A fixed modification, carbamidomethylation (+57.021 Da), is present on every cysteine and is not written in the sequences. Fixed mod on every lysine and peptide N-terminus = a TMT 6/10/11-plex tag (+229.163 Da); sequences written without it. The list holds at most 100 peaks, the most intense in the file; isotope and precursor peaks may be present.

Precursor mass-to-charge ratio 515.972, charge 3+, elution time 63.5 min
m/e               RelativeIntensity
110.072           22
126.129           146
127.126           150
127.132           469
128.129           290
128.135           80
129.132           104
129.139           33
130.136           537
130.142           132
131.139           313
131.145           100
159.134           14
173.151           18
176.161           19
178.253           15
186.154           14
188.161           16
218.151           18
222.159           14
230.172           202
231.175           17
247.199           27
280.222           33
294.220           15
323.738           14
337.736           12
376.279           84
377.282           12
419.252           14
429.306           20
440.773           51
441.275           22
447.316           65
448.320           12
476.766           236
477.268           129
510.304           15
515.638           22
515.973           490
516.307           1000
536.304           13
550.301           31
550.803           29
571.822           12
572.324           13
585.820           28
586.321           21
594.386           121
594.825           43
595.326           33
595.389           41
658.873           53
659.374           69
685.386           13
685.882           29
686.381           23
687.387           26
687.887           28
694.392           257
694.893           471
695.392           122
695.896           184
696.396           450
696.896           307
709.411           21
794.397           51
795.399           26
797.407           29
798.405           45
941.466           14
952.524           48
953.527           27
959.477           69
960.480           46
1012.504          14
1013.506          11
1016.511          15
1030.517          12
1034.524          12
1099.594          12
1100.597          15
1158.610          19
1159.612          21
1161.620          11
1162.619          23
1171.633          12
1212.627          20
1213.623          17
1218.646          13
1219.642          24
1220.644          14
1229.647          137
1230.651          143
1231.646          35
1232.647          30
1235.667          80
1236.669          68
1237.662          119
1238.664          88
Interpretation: KSM[+31.9898]DFAK
Assignment confidence: probable
Other candidates: none
Modifications: dioxidation on M3
Calculated monoisotopic mass: 1544.8841 Da
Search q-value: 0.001
Stretches of unproven order: none
Fragment ions:
  376.279 y(1) +K
  447.316 y(2) +A
  594.386 y(3) +F
  709.411 y(4) +D
  959.477 y(6) +SM[+31.9898]
  294.220 b(1)(2+) +K
  337.736 b(2)(2+) +S
  419.252 b(3)(2+) +M[+31.9898]
  952.524 b(4) +D
  476.766 b(4)(2+)
  1099.594 b(5) +F
  550.301 b(5)(2+)
  585.820 b(6)(2+) +A
  429.306 y(2)-H2O
  941.466 y(6)-H2O
  515.973 prec(3+)
  230.172 intact tag
  126.129 reporter ion
  127.126 reporter ion
  127.132 reporter ion
  128.129 reporter ion
  128.135 reporter ion
  129.132 reporter ion
  129.139 reporter ion
  130.136 reporter ion
  130.142 reporter ion
  131.139 reporter ion
  131.145 reporter ion
  231.175 intact tag iso1
  377.282 y(1) iso1
  448.320 y(2) iso1
  477.268 b(4)(2+) iso1
  550.803 b(5)(2+) iso1
  586.321 b(6)(2+) iso1
  595.389 y(3) iso1
  953.527 b(4) iso1
  960.480 y(6) iso1
  1100.597 b(5) iso1

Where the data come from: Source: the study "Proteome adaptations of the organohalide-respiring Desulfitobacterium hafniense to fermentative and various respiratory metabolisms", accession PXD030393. The specimen is from Desulfitobacterium hafniense DCB-2. Sample details: strain: DCB-2; material: cells; extract: OFF-Gel peptide fraction; fraction: 11. Digestion was done with trypsin. Instrument: Orbitrap Fusion Lumos, HCD.